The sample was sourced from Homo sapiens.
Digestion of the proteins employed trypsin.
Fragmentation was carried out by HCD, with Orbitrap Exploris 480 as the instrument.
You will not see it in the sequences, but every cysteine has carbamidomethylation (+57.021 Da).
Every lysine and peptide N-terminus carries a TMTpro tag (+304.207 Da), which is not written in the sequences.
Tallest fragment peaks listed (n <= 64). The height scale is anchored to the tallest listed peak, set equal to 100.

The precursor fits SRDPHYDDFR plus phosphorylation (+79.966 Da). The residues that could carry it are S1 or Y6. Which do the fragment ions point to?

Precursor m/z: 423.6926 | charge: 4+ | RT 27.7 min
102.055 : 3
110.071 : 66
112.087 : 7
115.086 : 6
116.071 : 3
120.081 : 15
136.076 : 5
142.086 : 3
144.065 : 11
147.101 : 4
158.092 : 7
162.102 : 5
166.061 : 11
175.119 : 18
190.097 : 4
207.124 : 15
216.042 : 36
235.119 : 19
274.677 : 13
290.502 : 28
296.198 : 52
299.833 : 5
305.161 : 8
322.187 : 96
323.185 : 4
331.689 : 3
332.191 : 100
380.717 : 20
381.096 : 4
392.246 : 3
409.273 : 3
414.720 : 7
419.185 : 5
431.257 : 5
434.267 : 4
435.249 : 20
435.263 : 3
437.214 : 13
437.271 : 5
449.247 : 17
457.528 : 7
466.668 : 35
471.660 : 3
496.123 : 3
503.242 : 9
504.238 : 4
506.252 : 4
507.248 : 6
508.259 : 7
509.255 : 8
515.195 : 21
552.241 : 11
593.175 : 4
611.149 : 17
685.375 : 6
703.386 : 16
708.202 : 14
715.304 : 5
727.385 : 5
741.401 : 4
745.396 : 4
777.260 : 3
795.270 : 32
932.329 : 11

The site of modification is Y6; the peptide is SRDPHY[Phospho]DDFR. Fits Y6, not S1: b3^2+ at 332.191, y6^2+ at 466.668 and y5 at 795.270.

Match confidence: 99%
Peak annotations: immonium H 110.071; immonium R-17 112.087; immonium F 120.081; immonium Y 136.076; y1-17 158.092; y1 175.119; PH-28 internal 207.124; immonium Y(ph) 216.042; PH internal 235.119; b2^2+ 274.677; b5^3+ 299.833; y2-17 305.161; y2 322.187; b3-18^2+ 323.185; b3^2+ 332.191; b4^2+ 380.717; HY[Phospho] internal 381.096; b1 392.246; b7^3+ 419.185; y3 437.214; b5^2+ 449.247; b8^3+ 457.528; y6^2+ 466.668; HY[Phospho]D internal 496.123; y7^2+ 515.195; y4 552.241; DPHY[Phospho] internal 593.175; HY[Phospho]DD internal 611.149; PHY[Phospho]DD internal 708.202; y5-18 777.260; y5 795.270; y6 932.329